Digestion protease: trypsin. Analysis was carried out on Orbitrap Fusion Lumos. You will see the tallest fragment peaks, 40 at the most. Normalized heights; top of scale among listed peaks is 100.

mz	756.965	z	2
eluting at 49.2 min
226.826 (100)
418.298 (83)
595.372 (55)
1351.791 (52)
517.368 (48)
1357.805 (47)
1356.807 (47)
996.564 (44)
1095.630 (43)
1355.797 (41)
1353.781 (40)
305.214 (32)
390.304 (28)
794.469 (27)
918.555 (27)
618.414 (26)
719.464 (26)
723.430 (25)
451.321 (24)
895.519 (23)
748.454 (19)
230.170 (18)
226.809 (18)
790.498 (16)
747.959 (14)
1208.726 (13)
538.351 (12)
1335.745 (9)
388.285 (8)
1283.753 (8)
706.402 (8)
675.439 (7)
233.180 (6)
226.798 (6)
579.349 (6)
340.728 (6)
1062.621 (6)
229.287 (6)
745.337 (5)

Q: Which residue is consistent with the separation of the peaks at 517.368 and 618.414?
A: Measured gap 101.046 versus residue mass 101.048: a match to threonine (T).

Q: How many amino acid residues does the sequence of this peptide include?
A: 9 residues in total.

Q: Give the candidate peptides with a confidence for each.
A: [TMTpro]-IVTTAQGSK[TMTpro] (confidence 99%)

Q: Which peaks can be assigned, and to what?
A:
418.30	b1
595.37	y3
517.37	b2
996.56	y7
1095.63	y8
305.21	cleaved tag
390.30	a1
794.47	y5
918.56	b6
618.41	b3
719.46	b4
723.43	y4
451.32	y1
895.52	y6
748.45	precursor-NH3^2+
790.50	b5
747.96	precursor-H2O^2+
538.35	y2
706.40	y4-NH3
1062.62	b8

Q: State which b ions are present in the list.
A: b1, b2, b3, b4, b5, b6 and b8.